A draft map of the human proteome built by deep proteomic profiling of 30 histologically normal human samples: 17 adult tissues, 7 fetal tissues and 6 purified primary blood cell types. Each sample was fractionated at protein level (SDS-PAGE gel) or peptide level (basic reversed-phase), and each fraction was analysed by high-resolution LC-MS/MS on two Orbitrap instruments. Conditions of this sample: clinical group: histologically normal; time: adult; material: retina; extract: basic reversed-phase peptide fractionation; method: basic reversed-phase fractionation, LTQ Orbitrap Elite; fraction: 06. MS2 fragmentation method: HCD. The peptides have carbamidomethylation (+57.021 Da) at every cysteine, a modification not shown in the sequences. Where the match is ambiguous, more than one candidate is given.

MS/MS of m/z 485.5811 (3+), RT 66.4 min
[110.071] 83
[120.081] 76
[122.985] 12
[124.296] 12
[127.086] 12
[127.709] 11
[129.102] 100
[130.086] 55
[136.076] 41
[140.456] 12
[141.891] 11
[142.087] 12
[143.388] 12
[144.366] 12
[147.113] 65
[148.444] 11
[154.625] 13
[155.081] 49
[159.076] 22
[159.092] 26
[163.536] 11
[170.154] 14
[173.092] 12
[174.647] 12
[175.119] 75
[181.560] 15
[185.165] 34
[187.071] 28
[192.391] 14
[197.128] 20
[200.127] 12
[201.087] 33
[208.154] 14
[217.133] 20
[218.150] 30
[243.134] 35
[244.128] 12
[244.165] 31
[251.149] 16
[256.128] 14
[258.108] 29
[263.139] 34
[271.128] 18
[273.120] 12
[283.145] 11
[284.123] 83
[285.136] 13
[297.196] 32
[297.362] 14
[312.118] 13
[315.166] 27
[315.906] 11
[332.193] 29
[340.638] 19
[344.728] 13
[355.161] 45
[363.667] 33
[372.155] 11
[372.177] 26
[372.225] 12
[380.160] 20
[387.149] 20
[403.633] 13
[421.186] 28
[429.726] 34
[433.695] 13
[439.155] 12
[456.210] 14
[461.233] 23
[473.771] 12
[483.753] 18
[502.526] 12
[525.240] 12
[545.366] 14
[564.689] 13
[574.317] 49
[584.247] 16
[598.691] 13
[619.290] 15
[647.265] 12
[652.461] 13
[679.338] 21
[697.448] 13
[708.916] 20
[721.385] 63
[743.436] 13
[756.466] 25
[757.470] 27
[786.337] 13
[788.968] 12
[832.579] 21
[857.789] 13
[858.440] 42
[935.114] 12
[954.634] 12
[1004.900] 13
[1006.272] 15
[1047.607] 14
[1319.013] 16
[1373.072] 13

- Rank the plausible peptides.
  1. PGEAEIHFLENAK (99%)

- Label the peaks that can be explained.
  {"129.102": "y1-H2O", "110.071": "imm H", "284.123": "b3", "120.081": "imm F", "147.113": "y1", "721.385": "y6", "130.086": "y1-NH3", "155.081": "b2", "574.317": "y5", "355.161": "b4", "858.440": "y7", "429.726": "y7++", "218.150": "y2", "332.193": "y3", "258.108": "int GEA", "315.166": "y3-NH3", "461.233": "y4", "679.338": "y12++", "387.149": "int GEAE", "619.290": "b11++", "256.128": "a3", "127.086": "a2"}

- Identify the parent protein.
  Band 4.1-like protein 1 (EPB41L1, Q9H4G0), residues 266 to 278.